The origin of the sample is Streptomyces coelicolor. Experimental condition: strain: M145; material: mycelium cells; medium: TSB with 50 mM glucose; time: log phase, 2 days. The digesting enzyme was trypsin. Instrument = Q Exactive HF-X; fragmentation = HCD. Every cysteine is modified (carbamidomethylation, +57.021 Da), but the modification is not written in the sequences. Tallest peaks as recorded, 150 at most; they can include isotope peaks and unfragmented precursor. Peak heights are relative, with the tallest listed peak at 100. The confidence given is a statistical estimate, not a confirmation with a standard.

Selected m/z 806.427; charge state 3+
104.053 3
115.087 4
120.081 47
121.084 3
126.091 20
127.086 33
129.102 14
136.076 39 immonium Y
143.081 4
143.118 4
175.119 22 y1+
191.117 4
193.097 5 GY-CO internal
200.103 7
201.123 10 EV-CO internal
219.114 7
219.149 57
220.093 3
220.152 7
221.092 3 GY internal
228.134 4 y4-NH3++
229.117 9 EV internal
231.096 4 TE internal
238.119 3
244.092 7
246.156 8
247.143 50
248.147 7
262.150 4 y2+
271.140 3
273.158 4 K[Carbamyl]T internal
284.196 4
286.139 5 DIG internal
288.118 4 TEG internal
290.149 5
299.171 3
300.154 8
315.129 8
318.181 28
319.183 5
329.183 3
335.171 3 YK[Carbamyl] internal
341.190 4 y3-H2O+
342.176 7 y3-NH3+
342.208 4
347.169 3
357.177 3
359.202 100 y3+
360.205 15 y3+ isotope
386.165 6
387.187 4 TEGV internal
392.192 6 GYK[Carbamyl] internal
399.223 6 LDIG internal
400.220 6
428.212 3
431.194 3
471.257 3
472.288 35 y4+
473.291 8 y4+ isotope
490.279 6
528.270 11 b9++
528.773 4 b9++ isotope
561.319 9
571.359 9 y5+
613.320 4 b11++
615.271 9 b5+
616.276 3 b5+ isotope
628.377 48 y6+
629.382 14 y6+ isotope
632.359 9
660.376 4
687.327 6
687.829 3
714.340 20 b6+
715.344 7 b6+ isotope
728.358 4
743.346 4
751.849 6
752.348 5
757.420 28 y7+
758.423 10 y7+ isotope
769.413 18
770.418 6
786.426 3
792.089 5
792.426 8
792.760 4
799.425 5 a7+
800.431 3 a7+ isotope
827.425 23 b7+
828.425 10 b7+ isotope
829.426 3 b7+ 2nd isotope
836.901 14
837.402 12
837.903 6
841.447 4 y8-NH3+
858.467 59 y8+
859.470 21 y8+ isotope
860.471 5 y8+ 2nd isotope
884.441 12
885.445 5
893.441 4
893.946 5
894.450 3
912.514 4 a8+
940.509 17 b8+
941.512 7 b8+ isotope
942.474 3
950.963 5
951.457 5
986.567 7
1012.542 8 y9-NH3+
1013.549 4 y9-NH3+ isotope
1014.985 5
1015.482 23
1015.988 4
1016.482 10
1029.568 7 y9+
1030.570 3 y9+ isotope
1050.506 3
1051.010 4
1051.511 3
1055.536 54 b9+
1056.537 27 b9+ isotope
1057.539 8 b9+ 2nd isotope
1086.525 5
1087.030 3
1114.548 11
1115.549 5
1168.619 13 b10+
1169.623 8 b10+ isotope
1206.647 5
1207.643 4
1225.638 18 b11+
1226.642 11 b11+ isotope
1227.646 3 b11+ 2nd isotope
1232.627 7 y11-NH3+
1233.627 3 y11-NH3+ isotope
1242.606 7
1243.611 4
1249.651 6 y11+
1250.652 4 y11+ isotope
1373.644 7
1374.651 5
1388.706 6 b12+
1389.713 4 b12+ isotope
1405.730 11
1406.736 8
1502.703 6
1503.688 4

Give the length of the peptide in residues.
21 residues.

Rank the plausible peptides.
VDRDEVLLDIGYK[Carbamyl]TEGVIPSR
P(correct): 0.90

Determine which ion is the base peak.
That peak, m/z 359.202, is y3+: the last 3 residues (PSR), charge 1+.

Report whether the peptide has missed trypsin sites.
The missed-cleavage count is 1, with no cut after R3.

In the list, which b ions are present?
b5, b6, b7, b8, b9, b10, b11 and b12.